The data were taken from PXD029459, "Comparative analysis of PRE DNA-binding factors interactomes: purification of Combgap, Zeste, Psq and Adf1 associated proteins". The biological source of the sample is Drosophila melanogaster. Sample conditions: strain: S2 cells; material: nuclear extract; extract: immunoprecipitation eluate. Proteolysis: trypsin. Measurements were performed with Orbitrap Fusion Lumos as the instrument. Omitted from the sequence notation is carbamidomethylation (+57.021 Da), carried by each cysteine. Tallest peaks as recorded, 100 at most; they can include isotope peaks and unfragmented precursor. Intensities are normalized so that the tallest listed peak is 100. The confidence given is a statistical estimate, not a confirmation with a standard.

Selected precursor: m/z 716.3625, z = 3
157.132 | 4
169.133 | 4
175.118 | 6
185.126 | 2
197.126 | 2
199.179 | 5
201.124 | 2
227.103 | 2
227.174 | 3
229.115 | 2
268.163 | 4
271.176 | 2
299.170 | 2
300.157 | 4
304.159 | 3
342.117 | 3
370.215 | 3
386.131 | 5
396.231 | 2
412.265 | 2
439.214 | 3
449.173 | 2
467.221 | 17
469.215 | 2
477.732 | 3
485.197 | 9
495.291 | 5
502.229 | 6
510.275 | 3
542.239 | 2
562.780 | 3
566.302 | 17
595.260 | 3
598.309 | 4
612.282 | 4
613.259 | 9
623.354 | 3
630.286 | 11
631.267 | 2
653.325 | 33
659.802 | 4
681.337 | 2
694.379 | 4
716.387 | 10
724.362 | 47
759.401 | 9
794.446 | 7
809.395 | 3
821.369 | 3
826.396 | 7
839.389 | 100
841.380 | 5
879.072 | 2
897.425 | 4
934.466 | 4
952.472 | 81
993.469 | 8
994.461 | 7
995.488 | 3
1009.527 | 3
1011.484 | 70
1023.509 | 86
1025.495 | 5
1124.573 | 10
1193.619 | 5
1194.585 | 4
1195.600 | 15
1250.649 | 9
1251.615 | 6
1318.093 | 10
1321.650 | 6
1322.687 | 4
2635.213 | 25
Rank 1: GSSGNVGAPVAGGIALDASVYER (confident)
Calculated mass: 2146.0655 Da
Precursor error: +0.1 ppm
Explained intensity: 79%
Backbone bonds with an ion: 15 of 22
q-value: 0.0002
Source protein: LP18708p (nocte, Q9W2U7)
Observed mass: 2146.066 Da
Ion assignments:
* 169.133 = internal PV-CO
* 175.118 = y(1)
* 197.126 = internal PV
* 268.163 = internal APV
* 299.170 = internal AGGI
* 300.157 = internal ALD
* 304.159 = y(2)
* 386.131 = b(5)-NH3
* 467.221 = y(3)
* 485.197 = b(6)-NH3
* 495.291 = internal PVAGGI
* 502.229 = b(6)
* 566.302 = y(4)
* 612.282 = b(8)-H2O
* 613.259 = b(8)-NH3
* 630.286 = b(8)
* 653.325 = y(5)
* 724.362 = y(6)
* 759.401 = y(15)²⁺
* 821.369 = y(7)-H2O
* 826.396 = b(10)
* 839.389 = y(7)
* 897.425 = b(11)
* 934.466 = y(8)-H2O
* 952.472 = y(8)
* 993.469 = b(13)-H2O
* 994.461 = b(13)-NH3
* 1011.484 = b(13)
* 1023.509 = y(9)
* 1124.573 = b(14)
* 1193.619 = y(11)
* 1195.600 = b(15)
* 1250.649 = y(12)
* 1321.650 = y(13)